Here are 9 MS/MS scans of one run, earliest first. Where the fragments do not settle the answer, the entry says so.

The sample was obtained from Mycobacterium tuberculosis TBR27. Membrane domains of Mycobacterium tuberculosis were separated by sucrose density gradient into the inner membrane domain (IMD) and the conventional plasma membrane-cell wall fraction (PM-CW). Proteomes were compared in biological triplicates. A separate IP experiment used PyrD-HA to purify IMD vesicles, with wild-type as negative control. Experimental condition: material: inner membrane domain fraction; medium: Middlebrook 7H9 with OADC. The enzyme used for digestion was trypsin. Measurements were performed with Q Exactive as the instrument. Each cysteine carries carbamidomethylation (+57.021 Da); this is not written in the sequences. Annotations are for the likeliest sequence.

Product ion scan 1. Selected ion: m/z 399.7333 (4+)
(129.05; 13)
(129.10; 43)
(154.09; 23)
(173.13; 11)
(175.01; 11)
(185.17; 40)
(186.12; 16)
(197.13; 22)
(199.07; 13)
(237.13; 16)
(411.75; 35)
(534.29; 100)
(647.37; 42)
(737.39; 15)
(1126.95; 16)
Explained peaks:
ion	m/z
y5	534.29
y6	647.37
b2	237.13
b7	737.39
y1-H2O	129.10
KG internal	186.12
Proposed sequence: VHKGDTVLVISGKDK
Confidence: probable, 90%
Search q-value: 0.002
Observed mass: 1594.904 Da

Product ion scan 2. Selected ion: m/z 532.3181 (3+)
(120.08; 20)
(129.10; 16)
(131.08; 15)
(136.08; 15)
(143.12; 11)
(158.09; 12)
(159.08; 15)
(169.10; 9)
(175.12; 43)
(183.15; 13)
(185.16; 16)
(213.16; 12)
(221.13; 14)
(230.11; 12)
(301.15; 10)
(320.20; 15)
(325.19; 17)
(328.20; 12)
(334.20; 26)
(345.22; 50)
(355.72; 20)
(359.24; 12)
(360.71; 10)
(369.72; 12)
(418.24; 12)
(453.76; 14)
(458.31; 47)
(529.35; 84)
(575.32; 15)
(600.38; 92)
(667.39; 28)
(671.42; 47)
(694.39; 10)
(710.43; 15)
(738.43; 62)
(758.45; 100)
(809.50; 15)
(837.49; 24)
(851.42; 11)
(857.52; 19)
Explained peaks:
ion	m/z
y1	175.12
y3	345.22
y4	458.31
y5	529.35
y6	600.38
y7	671.42
y8	758.45
y9	857.52
b2	169.10
b6	667.39
b6++	334.20
b7	738.43
b7++	369.72
b8	837.49
y1-NH3	158.09
y3-NH3	328.20
b6-H2O++	325.19
b7-H2O++	360.71
b9-H2O++	453.76
a7	710.43
a8	809.50
SA-CO internal	131.08
SA internal	159.08
QT internal	230.11
QTA internal	301.15
Proposed sequence: APLRQTAVSAAALGLR
Confidence: secure, 99%
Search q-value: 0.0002
Observed mass: 1593.932 Da

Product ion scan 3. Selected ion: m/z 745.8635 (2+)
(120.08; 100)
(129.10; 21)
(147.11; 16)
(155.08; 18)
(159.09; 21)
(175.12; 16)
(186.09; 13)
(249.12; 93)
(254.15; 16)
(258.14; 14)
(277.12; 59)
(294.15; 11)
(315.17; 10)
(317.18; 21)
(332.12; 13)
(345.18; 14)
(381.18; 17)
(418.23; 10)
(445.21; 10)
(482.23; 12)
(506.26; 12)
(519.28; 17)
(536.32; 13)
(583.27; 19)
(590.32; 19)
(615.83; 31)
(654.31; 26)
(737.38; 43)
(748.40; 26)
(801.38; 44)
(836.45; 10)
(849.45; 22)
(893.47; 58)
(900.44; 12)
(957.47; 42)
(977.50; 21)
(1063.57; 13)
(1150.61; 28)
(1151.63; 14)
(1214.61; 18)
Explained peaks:
ion	m/z
y1	147.11
y2	294.15
y3	381.18
y4	482.23
y5	583.27
y6	654.31
y7	801.38
y8	900.44
y9	957.47
y12	1214.61
b2	277.12
y1-H2O	129.10
y3-CH4SO	317.18
y4-CH4SO	418.23
y5-CH4SO	519.28
y6-CH4SO	590.32
y7-CH4SO	737.38
y8-CH4SO	836.45
y9-CH4SO	893.47
y11-CH4SO	1063.57
y12-CH4SO	1150.61
a2	249.12
SGL internal	258.14
SGLG internal	315.17
immonium F	120.08
Proposed sequence: FESGLGVFATTSM(ox)K
Confidence: secure, 99%
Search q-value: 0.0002
Observed mass: 1489.712 Da

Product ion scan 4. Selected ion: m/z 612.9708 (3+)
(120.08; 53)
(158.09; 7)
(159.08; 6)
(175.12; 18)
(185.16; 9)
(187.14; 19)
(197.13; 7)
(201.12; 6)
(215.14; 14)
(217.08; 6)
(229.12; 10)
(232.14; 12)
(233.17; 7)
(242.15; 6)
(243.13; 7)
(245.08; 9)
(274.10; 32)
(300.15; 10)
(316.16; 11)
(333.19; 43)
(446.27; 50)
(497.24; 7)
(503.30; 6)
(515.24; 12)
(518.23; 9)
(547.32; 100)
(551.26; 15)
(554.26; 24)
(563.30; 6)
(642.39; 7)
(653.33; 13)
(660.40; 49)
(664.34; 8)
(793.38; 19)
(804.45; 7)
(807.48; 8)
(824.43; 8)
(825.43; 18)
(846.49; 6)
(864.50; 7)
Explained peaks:
ion	m/z
y1	175.12
y2	232.14
y3	333.19
y4	446.27
y5	547.32
y6	660.40
y8	864.50
b2	159.08
b3	274.10
b6	515.24
y1-NH3	158.09
y3-NH3	316.16
y6-H2O	642.39
y8-H2O	846.49
y12-NH3++	653.33
b6-H2O	497.24
LT-CO internal	187.14
LT-H2O internal	197.13
DL-CO internal	201.12
LT internal	215.14
DE-CO internal	217.08
DL internal	229.12
LGA internal	242.15
DE internal	245.08
immonium F	120.08
Proposed sequence: TGDLGAVDEDGFLTITGR
Confidence: secure, 99%
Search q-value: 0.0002
Observed mass: 1835.891 Da

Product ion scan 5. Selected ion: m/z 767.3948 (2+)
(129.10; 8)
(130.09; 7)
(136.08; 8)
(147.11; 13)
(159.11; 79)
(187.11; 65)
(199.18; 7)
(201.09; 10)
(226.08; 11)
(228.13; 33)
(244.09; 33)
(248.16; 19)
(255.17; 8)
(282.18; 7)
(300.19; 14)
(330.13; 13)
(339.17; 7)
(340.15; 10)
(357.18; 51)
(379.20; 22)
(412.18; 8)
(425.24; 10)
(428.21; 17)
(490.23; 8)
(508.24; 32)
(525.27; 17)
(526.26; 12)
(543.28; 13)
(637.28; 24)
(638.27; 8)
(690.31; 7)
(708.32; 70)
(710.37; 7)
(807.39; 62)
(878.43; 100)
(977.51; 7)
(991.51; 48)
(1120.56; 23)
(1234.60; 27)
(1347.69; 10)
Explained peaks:
ion	m/z
y1	147.11
y2	248.16
y3	379.20
y4	508.24
y5	637.28
y6	708.32
y7	807.39
y8	878.43
y9	991.51
y10	1120.56
y11	1234.60
y12	1347.69
b2	187.11
b3	300.19
b5	543.28
y1-H2O	129.10
y1-NH3	130.09
y4-H2O	490.23
y6-H2O	690.31
b3-H2O	282.18
b5-H2O	525.27
b5-NH3	526.26
b7-NH3	710.37
a2	159.11
AE internal	201.09
NE-H2O internal	226.08
IN internal	228.13
NE internal	244.09
AEE internal	330.13
INE-H2O internal	339.17
INE internal	357.18
NELA internal	428.21
Proposed sequence: SVINELAVAEEMTK
Confidence: secure, 99%
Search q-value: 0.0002
Observed mass: 1532.775 Da

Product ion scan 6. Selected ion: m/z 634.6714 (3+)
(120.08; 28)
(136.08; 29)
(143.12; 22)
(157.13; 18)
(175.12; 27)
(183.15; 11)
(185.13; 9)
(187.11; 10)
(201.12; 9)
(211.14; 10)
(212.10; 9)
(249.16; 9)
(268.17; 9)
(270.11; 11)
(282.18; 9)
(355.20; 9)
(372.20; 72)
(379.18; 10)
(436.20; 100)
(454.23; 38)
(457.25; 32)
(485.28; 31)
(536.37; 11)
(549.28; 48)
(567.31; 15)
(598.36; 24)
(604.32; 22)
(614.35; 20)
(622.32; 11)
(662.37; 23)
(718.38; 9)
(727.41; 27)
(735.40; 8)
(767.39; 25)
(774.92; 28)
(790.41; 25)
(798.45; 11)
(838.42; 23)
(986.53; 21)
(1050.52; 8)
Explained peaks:
ion	m/z
y1	175.12
y3	379.18
y4	436.20
y5	549.28
y6	662.37
y10	1050.52
b3	270.11
b5	454.23
b6	567.31
y4-CH4SO	372.20
y5-CH4SO	485.28
y6-CH4SO	598.36
y7-CH4SO	727.41
y8-CH4SO	798.45
y10-CH4SO	986.53
b8-H2O	735.40
GPL internal	268.17
PLA internal	282.18
Proposed sequence: DGPLAISVVSTAELIGGM(ox)R
Confidence: secure, 99%
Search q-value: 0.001
Observed mass: 1900.992 Da

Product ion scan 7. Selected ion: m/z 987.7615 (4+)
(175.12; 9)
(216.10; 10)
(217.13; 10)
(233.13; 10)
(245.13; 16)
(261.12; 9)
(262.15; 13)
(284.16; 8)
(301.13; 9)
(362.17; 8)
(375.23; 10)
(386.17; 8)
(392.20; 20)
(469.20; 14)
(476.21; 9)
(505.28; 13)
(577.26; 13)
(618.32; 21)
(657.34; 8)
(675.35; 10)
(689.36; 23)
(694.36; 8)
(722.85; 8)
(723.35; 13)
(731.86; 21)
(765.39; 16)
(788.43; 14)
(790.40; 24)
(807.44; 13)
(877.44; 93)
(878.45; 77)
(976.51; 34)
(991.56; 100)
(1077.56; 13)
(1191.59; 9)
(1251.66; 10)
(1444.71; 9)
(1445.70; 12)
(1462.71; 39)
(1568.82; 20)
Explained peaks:
ion	m/z
y1	175.12
y2	262.15
y3	375.23
y5	618.32
y6	689.36
y7	790.40
y8	877.44
y9	976.51
y10	1077.56
y11	1191.59
y14	1462.71
y14++	731.86
b8	765.39
b10	991.56
b12	1251.66
y2-NH3	245.13
y14-H2O	1444.71
y14-NH3	1445.70
y14-H2O++	722.85
y14-NH3++	723.35
TN internal	216.10
PY-CO internal	233.13
PY internal	261.12
PYT internal	362.17
PSSN internal	386.17
PFF internal	392.20
PYTN internal	476.21
PFFL internal	505.28
PYTNT internal	577.26
y8 iso1	878.45
Proposed sequence: AIGGTVHEIIPYTNTPFFLSTILPSSNTVSTANELSR
Confidence: probable, 90%
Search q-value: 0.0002
Observed mass: 3947.017 Da

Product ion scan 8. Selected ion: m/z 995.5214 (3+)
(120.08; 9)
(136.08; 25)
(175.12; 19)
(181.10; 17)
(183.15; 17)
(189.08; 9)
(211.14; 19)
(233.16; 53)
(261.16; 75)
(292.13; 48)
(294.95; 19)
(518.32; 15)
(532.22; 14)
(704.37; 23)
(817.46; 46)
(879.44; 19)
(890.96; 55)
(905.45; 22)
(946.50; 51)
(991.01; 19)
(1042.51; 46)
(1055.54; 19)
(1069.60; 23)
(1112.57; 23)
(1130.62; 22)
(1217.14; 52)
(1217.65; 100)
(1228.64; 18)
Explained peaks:
ion	m/z
y1	175.12
y9	905.45
y10	1042.51
y18++	890.96
y20++	991.01
y21++	1055.54
y24++	1217.14
b2	261.16
a2	233.16
PL-CO internal	183.15
PL internal	211.14
YQ internal	292.13
immonium F	120.08
immonium Y	136.08
y24++ iso1	1217.65
Proposed sequence: LFYQPLLESIGPTGLEIAHGMTLEAAGR
Confidence: probable, 90%
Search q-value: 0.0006
Observed mass: 2983.542 Da

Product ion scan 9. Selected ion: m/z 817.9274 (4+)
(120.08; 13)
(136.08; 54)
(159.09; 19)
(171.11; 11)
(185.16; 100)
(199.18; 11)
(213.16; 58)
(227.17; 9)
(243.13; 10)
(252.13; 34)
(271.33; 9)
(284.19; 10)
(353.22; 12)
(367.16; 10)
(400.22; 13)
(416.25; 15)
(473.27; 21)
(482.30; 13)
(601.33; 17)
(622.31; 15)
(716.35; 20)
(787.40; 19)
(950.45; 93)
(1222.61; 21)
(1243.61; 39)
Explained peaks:
ion	m/z
y4	416.25
y5	473.27
y6	601.33
y7	716.35
y8	787.40
y9	950.45
b2	213.16
b3	284.19
b4-H2O	353.22
a2	185.16
GL internal	171.11
PATLV internal	482.30
immonium Y	136.08
Proposed sequence: VIASAAANAQNNGGLDPATLVVATVYADQGPTAK
Confidence: uncertain, 60%
Observed mass: 3267.680 Da